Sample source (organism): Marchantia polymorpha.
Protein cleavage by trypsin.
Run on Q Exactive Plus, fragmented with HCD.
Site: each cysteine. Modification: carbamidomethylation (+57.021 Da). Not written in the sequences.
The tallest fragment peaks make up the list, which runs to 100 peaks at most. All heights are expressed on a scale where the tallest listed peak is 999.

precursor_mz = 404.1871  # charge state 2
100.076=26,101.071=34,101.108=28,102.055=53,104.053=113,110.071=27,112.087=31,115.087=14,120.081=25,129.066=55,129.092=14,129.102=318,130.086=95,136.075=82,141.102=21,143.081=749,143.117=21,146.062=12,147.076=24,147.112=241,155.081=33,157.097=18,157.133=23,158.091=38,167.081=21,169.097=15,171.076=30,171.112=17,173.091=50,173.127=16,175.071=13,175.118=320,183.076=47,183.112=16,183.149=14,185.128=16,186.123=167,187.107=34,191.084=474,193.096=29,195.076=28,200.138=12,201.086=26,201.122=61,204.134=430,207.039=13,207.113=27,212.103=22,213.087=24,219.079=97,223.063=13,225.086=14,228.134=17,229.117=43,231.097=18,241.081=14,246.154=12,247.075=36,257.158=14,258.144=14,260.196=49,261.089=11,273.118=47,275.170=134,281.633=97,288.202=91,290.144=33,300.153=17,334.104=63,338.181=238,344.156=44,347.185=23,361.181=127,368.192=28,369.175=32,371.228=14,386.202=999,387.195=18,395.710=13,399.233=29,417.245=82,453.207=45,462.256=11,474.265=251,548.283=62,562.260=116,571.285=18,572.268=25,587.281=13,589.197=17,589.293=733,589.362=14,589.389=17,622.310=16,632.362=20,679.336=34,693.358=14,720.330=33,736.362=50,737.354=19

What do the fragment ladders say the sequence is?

The precursor ion at m/z 404.1871 carries charge 2+, so its neutral mass is 806.360 Da.

y ladder, starting at 19.018 for water plus a proton, read from the C-terminus:
y1 175.118: +156.100 = R
y2 290.144: +115.026 = D
y3 361.181: +71.037 = A
y4 474.265: +113.084 = L/I
y5 589.293: +115.028 = D
y6 720.330: +131.037 = M
Gap between the last y ion and the whole peptide (MH+): 87.04 = S

b ions, from the N-terminus, starting at a proton (1.007):
b2 219.079: +218.072 = possibly A + M(+15.99), or M + S
b3 334.104: +115.025 = D

The peptide that matches is SMDLADR, with a calculated mass of 806.359 Da. The ladders do not distinguish L from I.

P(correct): 0.99
Assigned peaks:
ion	m/z
y_5	589.293
a_2	191.084
y_1	175.118
y_4	474.265
y_3	361.181
immonium M	104.053
b_2	219.079
b_3	334.104
y_2-17	273.118
y_3-17	344.156
y_1-17	158.091
y_6	720.330
y_2	290.144
immonium R-17	112.087
y_5-17	572.268
y_5-18	571.285
internal DLA	300.153